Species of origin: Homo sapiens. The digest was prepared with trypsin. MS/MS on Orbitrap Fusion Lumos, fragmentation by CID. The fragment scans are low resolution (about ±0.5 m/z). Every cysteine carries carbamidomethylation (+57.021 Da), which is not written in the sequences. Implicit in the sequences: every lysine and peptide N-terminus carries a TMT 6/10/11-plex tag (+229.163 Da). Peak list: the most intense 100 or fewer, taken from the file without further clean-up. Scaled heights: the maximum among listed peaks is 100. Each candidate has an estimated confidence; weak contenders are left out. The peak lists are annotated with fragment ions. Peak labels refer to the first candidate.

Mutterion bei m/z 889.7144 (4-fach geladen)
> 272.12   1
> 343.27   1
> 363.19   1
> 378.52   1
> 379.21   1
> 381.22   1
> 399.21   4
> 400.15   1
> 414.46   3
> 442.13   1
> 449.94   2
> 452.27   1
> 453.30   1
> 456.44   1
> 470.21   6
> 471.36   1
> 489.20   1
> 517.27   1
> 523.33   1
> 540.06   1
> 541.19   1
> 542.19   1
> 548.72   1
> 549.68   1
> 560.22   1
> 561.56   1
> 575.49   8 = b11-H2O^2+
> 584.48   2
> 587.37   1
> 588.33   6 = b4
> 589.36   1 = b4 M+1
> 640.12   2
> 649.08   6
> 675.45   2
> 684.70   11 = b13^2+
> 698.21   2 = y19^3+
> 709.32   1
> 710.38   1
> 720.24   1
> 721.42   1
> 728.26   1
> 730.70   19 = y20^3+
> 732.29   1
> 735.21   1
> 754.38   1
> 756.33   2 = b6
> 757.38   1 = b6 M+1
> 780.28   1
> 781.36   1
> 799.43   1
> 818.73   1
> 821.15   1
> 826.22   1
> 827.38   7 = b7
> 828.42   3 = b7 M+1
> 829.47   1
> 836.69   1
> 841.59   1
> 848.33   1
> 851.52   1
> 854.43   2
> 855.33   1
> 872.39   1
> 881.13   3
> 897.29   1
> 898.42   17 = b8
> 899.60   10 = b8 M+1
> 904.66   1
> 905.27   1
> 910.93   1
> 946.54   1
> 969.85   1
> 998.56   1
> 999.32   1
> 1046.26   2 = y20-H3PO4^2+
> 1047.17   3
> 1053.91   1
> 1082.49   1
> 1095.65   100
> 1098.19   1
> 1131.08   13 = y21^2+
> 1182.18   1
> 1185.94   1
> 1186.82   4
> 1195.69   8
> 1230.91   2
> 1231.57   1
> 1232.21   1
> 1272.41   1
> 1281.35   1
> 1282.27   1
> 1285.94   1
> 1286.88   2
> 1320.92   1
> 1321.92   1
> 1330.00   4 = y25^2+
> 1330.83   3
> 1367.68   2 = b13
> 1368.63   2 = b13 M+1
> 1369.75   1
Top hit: ESAAPAAAPTAEAPPPSVVTRPEPQALPS(ph)PAIR (possible) / ESAAPAAAPTAEAPPPS(ph)VVTRPEPQALPSPAIR (unlikely) / ESAAPAAAPTAEAPPPSVVT(ph)RPEPQALPSPAIR (unlikely)
The fragments leave the site open.
Species: Homo sapiens
Neutral mass: 3554.828 Da